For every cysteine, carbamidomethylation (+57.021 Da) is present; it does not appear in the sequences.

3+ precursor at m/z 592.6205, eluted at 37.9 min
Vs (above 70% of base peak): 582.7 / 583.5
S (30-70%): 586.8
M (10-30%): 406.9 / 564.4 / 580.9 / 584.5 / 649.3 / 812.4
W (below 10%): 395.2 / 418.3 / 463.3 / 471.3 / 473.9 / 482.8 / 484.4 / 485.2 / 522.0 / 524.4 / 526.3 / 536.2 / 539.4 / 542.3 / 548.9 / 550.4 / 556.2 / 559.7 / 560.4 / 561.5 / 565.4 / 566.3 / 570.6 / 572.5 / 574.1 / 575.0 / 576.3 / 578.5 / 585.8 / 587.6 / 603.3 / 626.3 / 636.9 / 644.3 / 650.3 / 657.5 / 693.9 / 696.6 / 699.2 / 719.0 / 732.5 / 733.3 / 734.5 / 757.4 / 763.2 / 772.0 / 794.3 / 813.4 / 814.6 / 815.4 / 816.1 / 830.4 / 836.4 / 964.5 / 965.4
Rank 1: KFVEVMTEYN[Deamidated]ATQSK, probable, 95%
Monoisotopic mass: 1774.8448 Da
Mass error: -2.9 ppm
Share of listed intensity explained: 27%
Bonds covered: 7 of 14
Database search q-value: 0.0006
Protein: Syntaxin-1B (Stx1b, P61264)
Protein positions: 125-139
Taxon: Mus musculus
Precursor neutral mass: 1774.840 Da
Residues the ladder does not order: K1-E4, N10-A11, T12-K15
Assigned peaks: 406.9 -> y_7(2+); 463.3 -> y_4; 471.3 -> y_8(2+); 482.8 -> b_8(2+); 564.4 -> b_9(2+); 586.8 -> p-H2O(3+); 603.3 -> b_5; 636.9 -> y_11(2+); 649.3 -> y_6; 650.3 -> y_6 M+1; 734.5 -> b_6; 812.4 -> y_7; 813.4 -> y_7 M+1; 964.5 -> b_8; 965.4 -> b_8 M+1

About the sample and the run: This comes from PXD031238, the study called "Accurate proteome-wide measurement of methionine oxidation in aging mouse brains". The sample material stems from Mus musculus. Conditions of this sample: strain: C57BL/6; material: brain cortex. Peptides were produced with trypsin as the protease. Instrument and fragmentation method: Orbitrap Fusion Lumos, CID. Fragment masses are of low resolution, good to about 0.5 m/z.